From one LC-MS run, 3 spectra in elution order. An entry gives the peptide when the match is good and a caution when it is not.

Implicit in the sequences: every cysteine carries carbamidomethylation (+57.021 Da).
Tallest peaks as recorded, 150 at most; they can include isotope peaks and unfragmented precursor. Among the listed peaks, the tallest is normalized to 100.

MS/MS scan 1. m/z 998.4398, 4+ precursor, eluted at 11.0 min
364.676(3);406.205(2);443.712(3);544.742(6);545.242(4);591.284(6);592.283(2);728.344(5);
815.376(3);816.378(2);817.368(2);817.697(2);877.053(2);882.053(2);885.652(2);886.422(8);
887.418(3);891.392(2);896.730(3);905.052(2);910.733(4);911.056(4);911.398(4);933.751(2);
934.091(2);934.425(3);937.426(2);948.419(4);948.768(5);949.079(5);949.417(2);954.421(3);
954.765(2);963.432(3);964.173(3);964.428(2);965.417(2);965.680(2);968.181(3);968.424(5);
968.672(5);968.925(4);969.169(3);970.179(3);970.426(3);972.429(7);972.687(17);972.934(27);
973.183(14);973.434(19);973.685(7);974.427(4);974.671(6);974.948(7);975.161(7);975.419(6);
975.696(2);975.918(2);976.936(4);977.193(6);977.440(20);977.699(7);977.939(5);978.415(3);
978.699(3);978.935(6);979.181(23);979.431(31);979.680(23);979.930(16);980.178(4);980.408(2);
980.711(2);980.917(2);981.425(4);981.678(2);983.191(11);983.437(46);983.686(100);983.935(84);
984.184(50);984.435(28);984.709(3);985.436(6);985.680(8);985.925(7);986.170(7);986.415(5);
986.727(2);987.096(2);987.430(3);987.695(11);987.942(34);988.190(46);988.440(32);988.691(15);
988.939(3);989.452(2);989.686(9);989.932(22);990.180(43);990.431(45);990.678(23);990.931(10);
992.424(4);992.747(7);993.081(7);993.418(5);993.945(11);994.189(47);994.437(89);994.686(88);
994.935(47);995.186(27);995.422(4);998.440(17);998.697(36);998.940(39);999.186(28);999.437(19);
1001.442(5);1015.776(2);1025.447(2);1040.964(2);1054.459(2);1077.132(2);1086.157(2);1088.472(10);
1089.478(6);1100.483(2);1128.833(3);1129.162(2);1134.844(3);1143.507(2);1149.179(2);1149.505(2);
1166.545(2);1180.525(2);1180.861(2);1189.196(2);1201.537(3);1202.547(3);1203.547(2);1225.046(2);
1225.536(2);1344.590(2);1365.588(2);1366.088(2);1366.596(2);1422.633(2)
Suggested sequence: QGSHHEQSVDRSGHSGSHHSHTTSQGR[Deamidated]SDASHGQSGSR
Estimated probability: 0.80
Annotation:
m/z 364.676: y7++
m/z 406.205: y4
m/z 443.712: y9++
m/z 544.742: y11++
m/z 545.242: y11++ M+1
m/z 591.284: y6
m/z 592.283: y6 M+1
m/z 728.344: y7
m/z 815.376: y8
m/z 816.378: y8 M+1
m/z 886.422: y9
m/z 887.418: y9 M+1
m/z 910.733: y27+++
m/z 963.432: y19-H2O++
m/z 968.424: b27+++
m/z 972.429: y19++
m/z 983.437: y10-H2O
m/z 990.431: b9
m/z 993.945: parent-H2O++++
m/z 994.189: parent-NH3++++
m/z 994.437: parent-NH3++++ M+1
m/z 994.686: parent-NH3++++ M+2
m/z 994.935: parent-NH3++++ M+3
m/z 998.440: parent++++
m/z 998.697: parent++++ M+1
m/z 998.940: parent++++ M+2
m/z 999.186: parent++++ M+3
m/z 1001.442: y10
m/z 1040.964: y20++
m/z 1088.472: y11
m/z 1089.478: y11 M+1
m/z 1100.483: y21-H2O++
m/z 1225.046: y24++
m/z 1365.588: y27++
m/z 1366.088: y27++ M+1
m/z 1366.596: y27++ M+2

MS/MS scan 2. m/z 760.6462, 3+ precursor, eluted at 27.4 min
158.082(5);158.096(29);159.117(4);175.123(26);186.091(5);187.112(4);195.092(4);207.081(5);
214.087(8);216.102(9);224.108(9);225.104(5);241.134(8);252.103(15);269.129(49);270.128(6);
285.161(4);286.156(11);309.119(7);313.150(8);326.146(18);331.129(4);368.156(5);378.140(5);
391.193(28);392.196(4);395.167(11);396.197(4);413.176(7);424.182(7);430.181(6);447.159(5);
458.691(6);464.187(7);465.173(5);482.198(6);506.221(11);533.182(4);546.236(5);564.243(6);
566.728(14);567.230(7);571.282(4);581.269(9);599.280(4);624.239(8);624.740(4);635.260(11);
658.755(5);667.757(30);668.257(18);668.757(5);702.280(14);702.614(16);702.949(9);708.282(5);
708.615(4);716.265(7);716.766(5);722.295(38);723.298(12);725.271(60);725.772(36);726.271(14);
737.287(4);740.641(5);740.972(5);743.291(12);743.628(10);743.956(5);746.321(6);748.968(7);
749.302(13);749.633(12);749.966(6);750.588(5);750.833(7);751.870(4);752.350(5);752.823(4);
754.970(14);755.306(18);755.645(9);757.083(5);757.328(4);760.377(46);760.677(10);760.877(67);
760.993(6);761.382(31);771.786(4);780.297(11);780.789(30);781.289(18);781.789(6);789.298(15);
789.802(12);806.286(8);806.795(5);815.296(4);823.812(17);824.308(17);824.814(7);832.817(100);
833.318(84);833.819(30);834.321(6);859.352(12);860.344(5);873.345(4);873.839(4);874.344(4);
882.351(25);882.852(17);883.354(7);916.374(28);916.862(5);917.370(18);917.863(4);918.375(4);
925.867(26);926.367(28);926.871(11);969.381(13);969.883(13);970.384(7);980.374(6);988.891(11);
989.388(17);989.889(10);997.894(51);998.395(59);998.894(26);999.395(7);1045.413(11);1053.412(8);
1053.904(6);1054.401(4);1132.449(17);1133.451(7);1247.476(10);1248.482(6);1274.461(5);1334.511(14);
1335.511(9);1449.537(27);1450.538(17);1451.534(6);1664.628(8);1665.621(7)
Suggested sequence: R[Deamidated]QGSSVSQDSDSEGHSEDSER
Estimated probability: 0.90
Monoisotopic mass: 2278.9170 Da; Source protein: Filaggrin (FLG, P20930)
Annotation:
m/z 326.146: b3-NH3
m/z 391.193: y3
m/z 392.196: y3 M+1
m/z 413.176: b4-NH3
m/z 430.181: y7++
m/z 458.691: y8++
m/z 506.221: y4
m/z 566.728: y10++
m/z 567.230: y10++ M+1
m/z 599.280: b6-NH3
m/z 624.239: y11++
m/z 624.740: y11++ M+1
m/z 635.260: y5
m/z 658.755: y12-H2O++
m/z 667.757: y12++
m/z 668.257: y12++ M+1
m/z 668.757: y12++ M+2
m/z 702.280: b14-H2O++
m/z 708.282: y20+++
m/z 708.615: y20+++ M+1
m/z 716.265: y13-H2O++
m/z 716.766: y13-H2O++ M+1
m/z 722.295: y6
m/z 723.298: y6 M+1
m/z 725.271: y13++
m/z 725.772: y13++ M+1
m/z 726.271: y13++ M+2
m/z 754.970: parent-NH3+++
m/z 755.306: parent-NH3+++ M+1
m/z 755.645: parent-NH3+++ M+2
m/z 780.297: y14-H2O++
m/z 780.789: y14-NH3++
m/z 781.289: y14-NH3++ M+1
m/z 781.789: y14-NH3++ M+2
m/z 789.298: y14++
m/z 789.802: y14++ M+1
m/z 823.812: y15-H2O++
m/z 824.308: y15-H2O++ M+1
m/z 824.814: y15-H2O++ M+2
m/z 832.817: y15++
m/z 833.318: y15++ M+1
m/z 833.819: y15++ M+2
m/z 834.321: y15++ M+3
m/z 859.352: y7
m/z 873.345: y16-H2O++
m/z 873.839: y16-H2O++ M+1
m/z 874.344: y16-H2O++ M+2
m/z 882.351: y16++
m/z 882.852: y16++ M+1
m/z 883.354: y16++ M+2
m/z 916.374: y8
m/z 916.862: y17-H2O++
m/z 917.370: y8 M+1
m/z 918.375: y8 M+2
m/z 925.867: y17++
m/z 926.367: y17++ M+1
m/z 926.871: y17++ M+2
m/z 969.381: y18++
m/z 969.883: y18++ M+1
m/z 970.384: y18++ M+2
m/z 980.374: b19-NH3++
m/z 988.891: b19++
m/z 989.388: y19-NH3++
m/z 989.889: y19-NH3++ M+1
m/z 997.894: y19++
m/z 998.395: y19++ M+1
m/z 998.894: y19++ M+2
m/z 999.395: y19++ M+3
m/z 1045.413: y9
m/z 1053.412: b20++
m/z 1132.449: y10
m/z 1133.451: y10 M+1
m/z 1247.476: y11
m/z 1248.482: y11 M+1
m/z 1334.511: y12
m/z 1335.511: y12 M+1
m/z 1449.537: y13
m/z 1450.538: y13 M+1
m/z 1451.534: y13 M+2
m/z 1664.628: y15
m/z 1665.621: y15 M+1

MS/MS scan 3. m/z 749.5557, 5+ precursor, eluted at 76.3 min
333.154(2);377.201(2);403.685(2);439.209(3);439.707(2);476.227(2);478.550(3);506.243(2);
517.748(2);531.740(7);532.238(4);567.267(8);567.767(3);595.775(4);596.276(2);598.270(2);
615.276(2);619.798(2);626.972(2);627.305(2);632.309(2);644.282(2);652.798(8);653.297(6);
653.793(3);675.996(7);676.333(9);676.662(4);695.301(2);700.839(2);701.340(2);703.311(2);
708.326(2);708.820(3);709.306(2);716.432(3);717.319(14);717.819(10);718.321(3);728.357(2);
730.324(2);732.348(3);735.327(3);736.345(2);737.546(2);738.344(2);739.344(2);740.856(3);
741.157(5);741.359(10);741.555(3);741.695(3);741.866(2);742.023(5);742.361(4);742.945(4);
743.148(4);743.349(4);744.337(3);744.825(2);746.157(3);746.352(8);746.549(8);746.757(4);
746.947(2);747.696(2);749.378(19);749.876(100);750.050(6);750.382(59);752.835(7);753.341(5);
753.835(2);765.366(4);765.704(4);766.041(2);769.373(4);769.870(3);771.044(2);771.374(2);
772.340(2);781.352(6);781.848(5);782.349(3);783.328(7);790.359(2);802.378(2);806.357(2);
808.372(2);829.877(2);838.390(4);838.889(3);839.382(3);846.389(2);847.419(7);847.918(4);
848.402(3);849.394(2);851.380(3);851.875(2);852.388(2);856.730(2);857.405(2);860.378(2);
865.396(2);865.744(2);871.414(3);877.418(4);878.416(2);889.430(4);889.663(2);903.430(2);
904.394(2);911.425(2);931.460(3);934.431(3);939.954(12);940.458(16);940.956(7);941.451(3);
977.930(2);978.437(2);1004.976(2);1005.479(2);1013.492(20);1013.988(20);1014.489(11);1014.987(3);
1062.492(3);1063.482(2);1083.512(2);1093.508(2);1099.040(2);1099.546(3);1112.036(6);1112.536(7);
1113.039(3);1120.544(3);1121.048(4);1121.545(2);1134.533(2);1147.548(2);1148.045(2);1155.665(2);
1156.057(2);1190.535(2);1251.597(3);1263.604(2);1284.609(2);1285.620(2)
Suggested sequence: FGQGAHHAAGQAGNEAGR[Deamidated]FGQGVHHGLSEGWKETEK
Estimated probability: 0.90
Monoisotopic mass: 3742.7374 Da; Source protein: Suprabasin (SBSN, Q6UWP8)
Annotation:
m/z 333.154: b3
m/z 377.201: y3
m/z 403.685: b8++
m/z 439.209: b9++
m/z 439.707: b9++ M+1
m/z 478.550: b15+++
m/z 506.243: y4
m/z 531.740: b11++
m/z 532.238: b11++ M+1
m/z 567.267: b12++
m/z 567.767: b12++ M+1
m/z 595.775: b13++
m/z 596.276: b13++ M+1
m/z 598.270: b6
m/z 626.972: y17+++
m/z 627.305: y17+++ M+1
m/z 632.309: y11++
m/z 644.282: b14-NH3++
m/z 652.798: b14++
m/z 653.297: b14++ M+1
m/z 653.793: b14++ M+2
m/z 675.996: y18+++
m/z 676.333: y18+++ M+1
m/z 676.662: y18+++ M+2
m/z 700.839: y12++
m/z 701.340: y12++ M+1
m/z 703.311: b22+++
m/z 708.326: b15-H2O++
m/z 717.319: b15++
m/z 717.819: b15++ M+1
m/z 718.321: b15++ M+2
m/z 728.357: y19+++
m/z 735.327: b7
m/z 736.345: b23+++
m/z 744.337: b16-NH3++
m/z 746.157: parent-NH3^5
m/z 746.352: parent-NH3^5 M+1
m/z 746.549: parent-NH3^5 M+2
m/z 746.757: parent-NH3^5 M+3
m/z 752.835: b16++
m/z 753.341: b16++ M+1
m/z 769.373: y13++
m/z 769.870: y13++ M+1
m/z 771.044: y21+++
m/z 771.374: y21+++ M+1
m/z 772.340: b17-H2O++
m/z 781.352: b17++
m/z 781.848: b17++ M+1
m/z 782.349: b17++ M+2
m/z 806.357: b8
m/z 847.419: y15++
m/z 847.918: y15++ M+1
m/z 851.380: b18-NH3++
m/z 851.875: b18-NH3++ M+1
m/z 860.378: b9-NH3
m/z 877.418: b9
m/z 878.416: b9 M+1
m/z 931.460: y17-NH3++
m/z 934.431: b10
m/z 939.954: y17++
m/z 940.458: y17++ M+1
m/z 940.956: y17++ M+2
m/z 941.451: y17++ M+3
m/z 1004.976: y18-NH3++
m/z 1005.479: y18-NH3++ M+1
m/z 1013.492: y18++
m/z 1013.988: y18++ M+1
m/z 1014.489: y18++ M+2
m/z 1014.987: y18++ M+3
m/z 1062.492: b11
m/z 1083.512: y19-NH3++
m/z 1093.508: y9
m/z 1112.036: y20-NH3++
m/z 1112.536: y20-NH3++ M+1
m/z 1113.039: y20-NH3++ M+2
m/z 1120.544: y20++
m/z 1121.048: y20++ M+1
m/z 1121.545: y20++ M+2
m/z 1147.548: y21-NH3++
m/z 1148.045: y21-NH3++ M+1
m/z 1156.057: y21++
m/z 1190.535: b13
m/z 1263.604: y11

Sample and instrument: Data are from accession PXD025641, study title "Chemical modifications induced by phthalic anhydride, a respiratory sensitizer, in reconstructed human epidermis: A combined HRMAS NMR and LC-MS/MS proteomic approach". Species of origin: Homo sapiens. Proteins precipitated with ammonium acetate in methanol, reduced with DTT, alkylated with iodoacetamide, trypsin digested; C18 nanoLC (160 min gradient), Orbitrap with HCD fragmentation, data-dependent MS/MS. The sample: material: reconstructed human epidermis. The digest was prepared with trypsin. The experiment used Q Exactive HF as its mass spectrometer.